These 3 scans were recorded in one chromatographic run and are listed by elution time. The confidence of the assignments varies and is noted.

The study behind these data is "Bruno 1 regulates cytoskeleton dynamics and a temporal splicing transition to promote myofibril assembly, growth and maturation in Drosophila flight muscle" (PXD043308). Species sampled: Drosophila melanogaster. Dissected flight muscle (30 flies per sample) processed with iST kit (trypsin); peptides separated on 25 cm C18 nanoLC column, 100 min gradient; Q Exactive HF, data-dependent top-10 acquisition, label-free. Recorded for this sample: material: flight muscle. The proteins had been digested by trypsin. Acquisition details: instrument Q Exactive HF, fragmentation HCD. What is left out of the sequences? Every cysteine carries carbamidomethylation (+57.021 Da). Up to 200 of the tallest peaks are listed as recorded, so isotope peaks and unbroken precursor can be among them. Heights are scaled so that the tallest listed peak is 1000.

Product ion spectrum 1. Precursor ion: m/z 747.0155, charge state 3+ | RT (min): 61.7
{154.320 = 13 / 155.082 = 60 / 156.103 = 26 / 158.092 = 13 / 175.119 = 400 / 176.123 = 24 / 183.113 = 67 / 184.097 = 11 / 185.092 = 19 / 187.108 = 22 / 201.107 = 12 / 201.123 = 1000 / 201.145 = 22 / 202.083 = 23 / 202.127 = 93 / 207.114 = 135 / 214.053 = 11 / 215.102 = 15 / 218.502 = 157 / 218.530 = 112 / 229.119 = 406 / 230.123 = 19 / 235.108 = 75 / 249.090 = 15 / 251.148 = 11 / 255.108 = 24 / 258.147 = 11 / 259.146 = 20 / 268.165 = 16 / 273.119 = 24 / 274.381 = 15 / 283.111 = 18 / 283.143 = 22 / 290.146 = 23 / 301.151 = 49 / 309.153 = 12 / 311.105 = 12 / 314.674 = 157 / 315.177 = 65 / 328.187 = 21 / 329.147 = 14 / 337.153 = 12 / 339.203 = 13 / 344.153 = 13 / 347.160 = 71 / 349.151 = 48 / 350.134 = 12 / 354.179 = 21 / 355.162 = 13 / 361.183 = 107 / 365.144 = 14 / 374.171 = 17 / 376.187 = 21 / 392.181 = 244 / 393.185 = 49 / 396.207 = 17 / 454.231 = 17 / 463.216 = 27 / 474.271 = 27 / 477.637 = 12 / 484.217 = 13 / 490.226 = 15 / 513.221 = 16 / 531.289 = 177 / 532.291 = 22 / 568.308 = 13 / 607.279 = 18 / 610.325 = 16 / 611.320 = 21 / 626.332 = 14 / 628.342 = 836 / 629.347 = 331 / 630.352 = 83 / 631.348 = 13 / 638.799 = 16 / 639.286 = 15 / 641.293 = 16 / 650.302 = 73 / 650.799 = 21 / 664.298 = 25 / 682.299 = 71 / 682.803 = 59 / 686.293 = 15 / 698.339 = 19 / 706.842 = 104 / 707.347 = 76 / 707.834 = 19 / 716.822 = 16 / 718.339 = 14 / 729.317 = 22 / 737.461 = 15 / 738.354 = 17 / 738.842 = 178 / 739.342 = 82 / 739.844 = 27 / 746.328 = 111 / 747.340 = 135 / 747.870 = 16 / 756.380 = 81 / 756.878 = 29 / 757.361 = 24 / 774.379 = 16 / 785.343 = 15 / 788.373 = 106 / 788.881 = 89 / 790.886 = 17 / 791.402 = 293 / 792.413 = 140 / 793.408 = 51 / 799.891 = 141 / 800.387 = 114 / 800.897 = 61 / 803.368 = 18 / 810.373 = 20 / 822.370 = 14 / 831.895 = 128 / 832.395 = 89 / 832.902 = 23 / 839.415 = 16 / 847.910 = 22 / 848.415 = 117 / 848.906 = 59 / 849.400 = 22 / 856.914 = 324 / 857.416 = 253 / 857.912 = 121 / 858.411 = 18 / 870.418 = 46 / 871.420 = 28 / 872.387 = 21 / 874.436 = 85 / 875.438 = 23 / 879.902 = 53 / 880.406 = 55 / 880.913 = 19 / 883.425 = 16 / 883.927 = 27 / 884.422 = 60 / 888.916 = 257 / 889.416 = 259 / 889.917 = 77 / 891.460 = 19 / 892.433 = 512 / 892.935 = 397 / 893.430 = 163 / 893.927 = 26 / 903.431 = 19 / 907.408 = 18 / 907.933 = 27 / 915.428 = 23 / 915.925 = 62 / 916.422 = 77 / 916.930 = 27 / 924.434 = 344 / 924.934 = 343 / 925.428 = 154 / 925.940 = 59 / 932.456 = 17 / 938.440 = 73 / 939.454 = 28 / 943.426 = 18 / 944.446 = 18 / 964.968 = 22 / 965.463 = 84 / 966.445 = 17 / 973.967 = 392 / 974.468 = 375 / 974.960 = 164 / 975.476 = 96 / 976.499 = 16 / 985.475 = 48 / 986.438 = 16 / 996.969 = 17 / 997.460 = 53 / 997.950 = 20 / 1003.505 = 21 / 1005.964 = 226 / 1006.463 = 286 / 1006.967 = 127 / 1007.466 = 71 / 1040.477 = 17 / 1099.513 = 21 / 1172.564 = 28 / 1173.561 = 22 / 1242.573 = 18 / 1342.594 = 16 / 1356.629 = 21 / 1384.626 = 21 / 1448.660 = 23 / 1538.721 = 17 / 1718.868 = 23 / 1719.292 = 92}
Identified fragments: -
Rank 1: no reliable match

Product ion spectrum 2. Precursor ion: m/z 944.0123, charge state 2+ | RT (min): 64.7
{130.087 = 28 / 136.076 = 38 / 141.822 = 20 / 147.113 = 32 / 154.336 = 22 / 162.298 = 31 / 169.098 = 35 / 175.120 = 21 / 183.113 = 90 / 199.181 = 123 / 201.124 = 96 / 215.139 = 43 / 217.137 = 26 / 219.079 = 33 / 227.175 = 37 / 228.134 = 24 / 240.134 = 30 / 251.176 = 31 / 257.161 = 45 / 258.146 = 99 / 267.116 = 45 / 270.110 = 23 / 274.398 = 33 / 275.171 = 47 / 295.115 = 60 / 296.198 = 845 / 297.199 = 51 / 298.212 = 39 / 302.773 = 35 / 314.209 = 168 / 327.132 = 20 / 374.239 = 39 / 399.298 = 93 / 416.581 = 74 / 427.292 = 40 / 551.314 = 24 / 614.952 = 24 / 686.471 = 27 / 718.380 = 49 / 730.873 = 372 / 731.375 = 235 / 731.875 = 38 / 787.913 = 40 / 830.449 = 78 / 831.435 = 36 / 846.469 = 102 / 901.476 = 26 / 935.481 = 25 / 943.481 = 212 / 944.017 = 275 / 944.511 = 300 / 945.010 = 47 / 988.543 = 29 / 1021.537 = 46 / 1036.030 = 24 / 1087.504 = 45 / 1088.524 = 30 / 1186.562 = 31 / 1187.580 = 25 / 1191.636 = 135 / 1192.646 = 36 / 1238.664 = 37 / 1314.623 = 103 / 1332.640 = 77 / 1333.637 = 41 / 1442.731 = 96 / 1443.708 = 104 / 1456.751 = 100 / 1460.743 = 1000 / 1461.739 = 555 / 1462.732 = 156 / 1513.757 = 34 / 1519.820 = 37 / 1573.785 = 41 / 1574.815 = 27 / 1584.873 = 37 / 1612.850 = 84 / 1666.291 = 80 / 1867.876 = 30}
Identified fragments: 147.113 [y(1)]; 275.171 [y(2)]; 374.239 [y(3)]; 1021.537 [y(10)]; 1191.636 [y(12)]; 1460.743 [y(15)]; 730.873 [y(15)²⁺]; 201.124 [b(2)]; 314.209 [b(3)]; 427.292 [b(4)]; 1442.731 [b(15)]; 1612.850 [b(17)]; 130.087 [y(1)-NH3]; 257.161 [y(2)-H2O]; 258.146 [y(2)-NH3]; 1443.708 [y(15)-NH3]; 183.113 [b(2)-H2O]; 296.198 [b(3)-H2O]; 399.298 [a(4)]; 1584.873 [a(17)]; 944.017 [precursor²⁺]; 199.181 [internal LI-CO]; 215.139 [internal TL]; 227.175 [internal LI]; 228.134 [internal VQ]; 270.110 [internal PGD]; 327.132 [internal PGDG]; 297.199 [b(3)-H2O M+1]; 731.375 [y(15)²⁺ M+1]; 731.875 [y(15)²⁺ M+2]; 944.511 [precursor²⁺ M+1]; 945.010 [precursor²⁺ M+2]; 1192.646 [y(12) M+1]; 1461.739 [y(15) M+1]; 1462.732 [y(15) M+2]
Rank 1: VTLIPGDGIGPEISAAVQK plus a sodium ion in place of a proton (+21.982 Da), site not determined
Assignment confidence: fairly high
From protein: Probable isocitrate dehydrogenase [NAD] subunit alpha, mitochondrial (Idh3a, Q9VWH4)

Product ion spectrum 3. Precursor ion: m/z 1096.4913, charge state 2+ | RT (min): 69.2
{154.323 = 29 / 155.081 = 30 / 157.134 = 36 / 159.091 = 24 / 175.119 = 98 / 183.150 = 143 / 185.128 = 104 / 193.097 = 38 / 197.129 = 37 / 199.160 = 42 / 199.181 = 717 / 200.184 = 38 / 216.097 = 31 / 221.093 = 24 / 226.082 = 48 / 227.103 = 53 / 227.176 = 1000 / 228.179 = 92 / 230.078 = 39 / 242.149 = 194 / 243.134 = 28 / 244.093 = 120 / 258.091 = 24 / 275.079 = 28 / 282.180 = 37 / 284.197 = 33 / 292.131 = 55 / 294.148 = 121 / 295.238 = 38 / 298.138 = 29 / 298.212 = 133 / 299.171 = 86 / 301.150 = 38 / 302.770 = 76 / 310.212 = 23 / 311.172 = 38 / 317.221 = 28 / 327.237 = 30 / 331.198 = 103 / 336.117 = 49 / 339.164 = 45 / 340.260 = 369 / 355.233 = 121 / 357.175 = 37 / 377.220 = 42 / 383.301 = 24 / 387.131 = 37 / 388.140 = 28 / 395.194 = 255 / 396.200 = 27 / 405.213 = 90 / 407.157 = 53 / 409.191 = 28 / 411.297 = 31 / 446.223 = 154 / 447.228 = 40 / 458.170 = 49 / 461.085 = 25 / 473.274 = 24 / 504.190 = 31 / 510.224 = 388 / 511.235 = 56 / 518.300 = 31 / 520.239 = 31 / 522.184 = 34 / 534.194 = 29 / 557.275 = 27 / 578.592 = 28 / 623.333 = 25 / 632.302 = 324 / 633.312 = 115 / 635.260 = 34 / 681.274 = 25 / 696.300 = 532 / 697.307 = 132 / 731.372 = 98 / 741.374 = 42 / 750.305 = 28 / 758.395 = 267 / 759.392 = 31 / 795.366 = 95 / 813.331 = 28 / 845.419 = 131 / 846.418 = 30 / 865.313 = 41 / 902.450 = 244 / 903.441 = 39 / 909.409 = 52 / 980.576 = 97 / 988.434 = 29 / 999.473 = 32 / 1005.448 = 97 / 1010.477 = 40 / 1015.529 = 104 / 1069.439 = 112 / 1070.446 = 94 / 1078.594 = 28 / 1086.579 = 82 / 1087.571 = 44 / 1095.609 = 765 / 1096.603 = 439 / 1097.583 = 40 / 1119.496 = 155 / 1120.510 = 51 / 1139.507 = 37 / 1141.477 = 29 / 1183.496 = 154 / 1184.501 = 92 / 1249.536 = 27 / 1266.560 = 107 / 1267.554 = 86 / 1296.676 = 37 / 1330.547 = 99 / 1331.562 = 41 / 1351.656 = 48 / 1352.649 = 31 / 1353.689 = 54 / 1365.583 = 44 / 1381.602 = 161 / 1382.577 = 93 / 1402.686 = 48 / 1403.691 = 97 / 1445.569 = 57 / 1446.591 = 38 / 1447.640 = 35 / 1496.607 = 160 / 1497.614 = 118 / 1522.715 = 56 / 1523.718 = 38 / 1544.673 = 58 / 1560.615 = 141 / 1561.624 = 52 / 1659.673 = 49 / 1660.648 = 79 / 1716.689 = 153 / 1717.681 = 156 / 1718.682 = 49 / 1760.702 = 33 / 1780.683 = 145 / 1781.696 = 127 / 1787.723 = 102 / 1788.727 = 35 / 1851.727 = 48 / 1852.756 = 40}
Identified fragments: 294.148 [y(2)]; 395.194 [y(3)]; 510.224 [y(4)]; 696.300 [y(5)]; 795.366 [y(6)]; 909.409 [y(7)]; 1069.439 [y(8)]; 1183.496 [y(9)]; 1330.547 [y(10)]; 1445.569 [y(11)]; 1560.615 [y(12)]; 1780.683 [y(14)]; 1851.727 [y(15)]; 227.176 [b(2)]; 340.260 [b(3)]; 411.297 [b(4)]; 331.198 [y(3)-CH4SO]; 446.223 [y(4)-CH4SO]; 632.302 [y(5)-CH4SO]; 731.372 [y(6)-CH4SO]; 845.419 [y(7)-CH4SO]; 1005.448 [y(8)-CH4SO]; 1266.560 [y(10)-CH4SO]; 1496.607 [y(12)-CH4SO]; 1659.673 [y(13)-CH4SO]; 1716.689 [y(14)-CH4SO]; 1787.723 [y(15)-CH4SO]; 199.181 [a(2)]; 383.301 [a(4)]; 157.134 [internal LA-CO]; 185.128 [internal LA]; 193.097 [internal GY-CO]; 221.093 [internal GY]; 242.149 [internal LAG]; 275.079 [internal NC]; 292.131 [internal AGY]; 298.212 [internal LLA]; 336.117 [internal GYD]; 355.233 [internal LLAG]; 405.213 [internal LAGY]; 407.157 [internal AGYD]; 159.091 [immonium W]; 200.184 [a(2) M+1]; 228.179 [b(2) M+1]; 396.200 [y(3) M+1]; 447.228 [y(4)-CH4SO M+1]; 633.312 [y(5)-CH4SO M+1]; 697.307 [y(5) M+1]; 846.418 [y(7)-CH4SO M+1]; 1070.446 [y(8) M+1]; 1184.501 [y(9) M+1]; 1267.554 [y(10)-CH4SO M+1]; 1497.614 [y(12)-CH4SO M+1]; 1561.624 [y(12) M+1]; 1717.681 [y(14)-CH4SO M+1]; 1718.682 [y(14)-CH4SO M+2]; 1781.696 [y(14) M+1]; 1788.727 [y(15)-CH4SO M+1]
Rank 1: LLLAGYDDFNCNVWDTM(ox)K picked at isotope +1
Assignment confidence: high
Modified residues: oxidation on M17; From protein: Guanine nucleotide-binding protein subunit beta-1 (Gbeta13F, P26308); Order taken from the database: G5-Y6, M17-K18